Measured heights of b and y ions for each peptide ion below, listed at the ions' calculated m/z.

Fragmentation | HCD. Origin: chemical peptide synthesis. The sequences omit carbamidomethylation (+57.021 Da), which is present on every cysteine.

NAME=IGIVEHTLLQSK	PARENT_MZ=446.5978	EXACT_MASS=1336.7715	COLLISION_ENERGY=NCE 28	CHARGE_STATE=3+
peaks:
147.113, 5 y1; 171.113, 13 b2; 234.145, 12 y2; 284.197, 1 b3; 325.187, 1 b6^2
362.203, 5 y3; 413.743, 14 y7^2; 432.253, 1 b8^2; 475.287, 7 y4; 478.264, 9 y8^2
512.308, 1 b5; 527.798, 32 y9^2; 584.340, 18 y10^2; 588.372, 7 y5; 612.851, 100 y11^2
689.419, 14 y6; 750.414, 4 b7; 826.478, 14 y7; 863.499, 5 b8; 955.521, 11 y8
1054.589, 6 y9

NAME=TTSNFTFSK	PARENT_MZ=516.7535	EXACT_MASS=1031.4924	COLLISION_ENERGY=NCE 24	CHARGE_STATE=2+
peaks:
147.113, 5 y1; 203.103, 73 b2; 234.145, 10 y2; 290.135, 1 b3; 315.168, 1 y5^2
372.190, 1 y6^2; 381.213, 9 y3; 404.178, 2 b4; 415.706, 4 y7^2; 466.230, 13 y8^2
482.261, 13 y4; 551.246, 2 b5; 629.329, 11 y5; 652.294, 1 b6; 743.372, 13 y6
799.362, 1 b7; 830.404, 100 y7; 886.394, 1 b8; 931.452, 8 y8

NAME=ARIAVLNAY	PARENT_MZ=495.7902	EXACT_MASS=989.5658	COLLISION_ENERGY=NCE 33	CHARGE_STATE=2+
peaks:
182.081, 68 y1; 206.637, 1 b4^2; 253.118, 18 y2; 256.171, 2 b5^2; 312.713, 2 b6^2
341.230, 4 b3; 405.253, 4 b8^2; 412.267, 24 b4; 511.335, 99 b5; 624.419, 66 b6
738.462, 100 b7; 809.499, 14 b8

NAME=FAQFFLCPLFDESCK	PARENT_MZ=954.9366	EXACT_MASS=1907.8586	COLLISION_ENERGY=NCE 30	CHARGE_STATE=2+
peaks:
147.113, 2 y1; 219.113, 17 b2; 307.143, 7 y2; 347.171, 62 b3; 394.175, 13 y3
494.240, 20 b4; 498.229, 1 y8^2; 523.218, 17 y4; 578.244, 3 y9^2; 638.245, 23 y5
641.308, 9 b5; 754.392, 6 b6; 785.313, 21 y6; 845.884, 1 y13^2; 898.398, 6 y7
914.423, 3 b7; 995.450, 100 y8; 1155.481, 70 y9; 1268.565, 48 y10; 1415.633, 37 y11
1562.702, 15 y12

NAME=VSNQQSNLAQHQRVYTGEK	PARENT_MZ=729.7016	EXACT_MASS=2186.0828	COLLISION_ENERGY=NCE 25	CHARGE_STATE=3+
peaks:
187.108, 10 b2; 557.268, 10 b5; 559.291, 13 y9^2; 658.839, 11 y11^2; 715.381, 10 y12^2
772.402, 19 y13^2; 815.918, 100 y14^2; 871.427, 25 b8; 879.948, 69 y15^2; 943.977, 26 y16^2
1000.998, 38 y17^2; 1044.515, 40 y18^2

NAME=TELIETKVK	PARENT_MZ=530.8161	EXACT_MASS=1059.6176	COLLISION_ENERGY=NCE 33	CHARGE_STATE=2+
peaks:
147.113, 38 y1; 231.098, 100 b2; 246.181, 4 y2; 344.182, 32 b3; 415.771, 11 y7^2
457.266, 5 b4; 475.324, 21 y4; 604.366, 50 y5; 717.451, 62 y6; 830.535, 71 y7
959.577, 7 y8

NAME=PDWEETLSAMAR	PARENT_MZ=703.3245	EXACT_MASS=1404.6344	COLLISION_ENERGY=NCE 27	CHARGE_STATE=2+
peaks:
175.119, 8 y1; 213.087, 64 b2; 246.156, 10 y2; 377.197, 13 y3; 399.166, 40 b3
448.234, 19 y4; 528.209, 46 b4; 535.266, 67 y5; 597.285, 15 y10^2; 648.350, 44 y6
657.251, 32 b5; 749.397, 76 y7; 758.299, 16 b6; 871.383, 7 b7; 878.440, 100 y8
958.415, 4 b8; 1007.483, 65 y9; 1029.452, 1 b9; 1160.493, 1 b10; 1193.562, 56 y10
1231.530, 1 b11; 1308.589, 37 y11

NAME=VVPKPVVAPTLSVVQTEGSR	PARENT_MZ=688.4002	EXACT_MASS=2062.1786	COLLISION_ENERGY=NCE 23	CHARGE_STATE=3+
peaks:
175.119, 2 y1; 199.144, 17 b2; 319.172, 11 y3; 388.698, 5 y7^2; 448.215, 12 y4
481.749, 2 y9^2; 494.813, 4 b10^2; 521.345, 5 b5; 549.263, 27 y5; 551.355, 3 b11^2
594.871, 20 b12^2; 637.341, 21 y12^2; 644.405, 10 b13^2; 677.321, 51 y6; 693.940, 12 b14^2
719.481, 4 b7; 776.390, 100 y7; 790.519, 28 b8; 808.493, 8 b16^2; 875.458, 24 y8
933.028, 10 y18^2; 962.490, 33 y9; 988.619, 4 b10; 1075.574, 5 y10

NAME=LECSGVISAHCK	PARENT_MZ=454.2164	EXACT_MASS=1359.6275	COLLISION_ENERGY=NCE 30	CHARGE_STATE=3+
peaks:
147.113, 13 y1; 243.134, 31 b2; 301.639, 7 y5^2; 307.143, 30 y2; 358.181, 12 y6^2
403.165, 7 b3; 436.226, 8 y8^2; 444.202, 38 y3; 479.742, 15 y9^2; 527.753, 7 b10^2
547.218, 8 b5; 559.758, 31 y10^2; 602.271, 100 y5; 646.286, 11 b6; 715.356, 71 y6
814.424, 12 y7; 871.445, 28 y8; 958.477, 28 y9

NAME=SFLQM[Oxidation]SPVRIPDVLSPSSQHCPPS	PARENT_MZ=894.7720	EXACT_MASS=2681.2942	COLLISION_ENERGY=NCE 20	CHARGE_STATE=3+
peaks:
203.103, 8 y2; 235.108, 23 b2; 300.155, 43 y3; 348.192, 13 b3; 460.186, 7 y4
476.250, 10 b4; 498.714, 52 y9^2; 531.774, 24 b9^2; 542.230, 32 y10^2; 588.316, 17 b10^2
597.245, 5 y5; 598.772, 7 y11^2; 623.286, 11 b5; 636.842, 5 b11^2; 694.356, 11 b12^2
710.318, 7 b6; 725.304, 3 y6; 743.890, 50 b13^2; 754.346, 23 y14^2; 800.432, 42 b14^2
810.888, 7 y15^2; 812.336, 13 y7; 843.948, 54 b15^2; 888.939, 9 y16^2; 899.368, 7 y8
906.439, 5 b8; 935.990, 13 b17^2; 986.999, 25 y18^2; 996.420, 100 y9; 1030.515, 28 y19^2
1062.540, 5 b9; 1083.452, 58 y10; 1104.033, 28 y20^2; 1112.065, 3 b20^2; 1168.062, 12 y21^2
1175.624, 28 b10; 1192.080, 20 b21^2; 1196.536, 17 y11; 1224.604, 6 y22^2; 1240.607, 3 b22^2
1295.605, 3 y12; 1387.704, 4 b12; 1410.632, 3 y13; 1486.772, 6 b13; 1507.685, 16 y14
1599.856, 8 b14; 1686.888, 6 b15; 1870.973, 2 b17